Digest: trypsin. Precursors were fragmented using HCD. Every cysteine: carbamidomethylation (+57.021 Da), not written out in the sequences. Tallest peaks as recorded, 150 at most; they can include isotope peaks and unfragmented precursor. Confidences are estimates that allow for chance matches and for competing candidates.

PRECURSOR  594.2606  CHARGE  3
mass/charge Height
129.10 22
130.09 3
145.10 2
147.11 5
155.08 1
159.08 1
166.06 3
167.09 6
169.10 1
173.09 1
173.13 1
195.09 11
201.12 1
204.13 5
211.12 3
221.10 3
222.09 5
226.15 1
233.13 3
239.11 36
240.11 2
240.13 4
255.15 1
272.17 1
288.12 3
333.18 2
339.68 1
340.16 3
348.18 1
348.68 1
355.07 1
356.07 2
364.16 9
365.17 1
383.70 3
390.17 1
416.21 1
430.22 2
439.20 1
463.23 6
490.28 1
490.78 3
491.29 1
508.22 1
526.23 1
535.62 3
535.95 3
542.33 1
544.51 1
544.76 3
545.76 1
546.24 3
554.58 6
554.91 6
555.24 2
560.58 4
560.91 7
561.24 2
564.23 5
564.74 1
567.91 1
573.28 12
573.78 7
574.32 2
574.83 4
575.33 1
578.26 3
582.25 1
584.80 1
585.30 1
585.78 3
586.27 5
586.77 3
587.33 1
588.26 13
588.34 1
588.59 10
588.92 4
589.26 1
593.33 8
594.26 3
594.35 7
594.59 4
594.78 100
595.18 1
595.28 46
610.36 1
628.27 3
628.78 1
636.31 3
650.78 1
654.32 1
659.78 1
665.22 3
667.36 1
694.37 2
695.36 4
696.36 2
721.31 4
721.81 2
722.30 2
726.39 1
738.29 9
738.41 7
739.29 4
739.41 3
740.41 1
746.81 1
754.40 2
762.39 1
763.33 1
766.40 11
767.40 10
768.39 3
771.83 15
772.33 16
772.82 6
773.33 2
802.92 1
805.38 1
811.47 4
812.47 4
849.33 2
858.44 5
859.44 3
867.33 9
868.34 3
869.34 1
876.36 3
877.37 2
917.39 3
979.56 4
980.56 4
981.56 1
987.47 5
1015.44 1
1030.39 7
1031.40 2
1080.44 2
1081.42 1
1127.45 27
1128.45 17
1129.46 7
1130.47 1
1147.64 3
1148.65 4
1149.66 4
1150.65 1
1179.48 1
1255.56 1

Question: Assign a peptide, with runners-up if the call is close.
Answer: THTGEKPYECDVCGK (99%)

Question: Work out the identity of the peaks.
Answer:
- y1, 147.11
- y2, 204.13
- y3, 364.16
- y4, 463.23
- y5, 578.26
- y6, 738.29
- y7, 867.33
- y8, 1030.39
- y9, 1127.45
- y9 2+, 564.23
- y10, 1255.56
- y10 2+, 628.27
- y12 2+, 721.31
- y13 2+, 771.83
- y14 3+, 560.58
- b2, 239.11
- b3, 340.16
- b5, 526.23
- b6, 654.32
- b11 2+, 659.78
- y1-H2O, 129.10
- y1-NH3, 130.09
- y7-H2O, 849.33
- b2-H2O, 221.10
- b5-H2O, 508.22
- b6-H2O, 636.31
- a2, 211.12
- parent-H2O 3+, 588.26
- parent 3+, 594.26
- internal TG, 159.08
- internal KP, 226.15
- internal TGE, 288.12
- internal PYE, 390.17
- internal TGEK, 416.21
- internal PYECD, 665.22
- y3 M+1, 365.17
- y14 3+ M+1, 560.91
- y14 3+ M+2, 561.24
- parent-H2O 3+ M+1, 588.59
- parent-H2O 3+ M+2, 588.92
- parent-H2O 3+ M+3, 589.26
- parent 3+ M+1, 594.59
- y10 2+ M+1, 628.78
- y12 2+ M+1, 721.81
- y6 M+1, 739.29
- y13 2+ M+1, 772.33
- y7 M+1, 868.34
- y7 M+2, 869.34
- y8 M+1, 1031.40
- y9 M+1, 1128.45
- y9 M+2, 1129.46
- y9 M+3, 1130.47
Likely interfering peptide: THRGATAAPGSGSAPAPAPKPEAAAK, 4+, precursor 593.06. Ions: b7 695.36, b8 766.40, y8 811.47, y10 979.56, y12 1147.64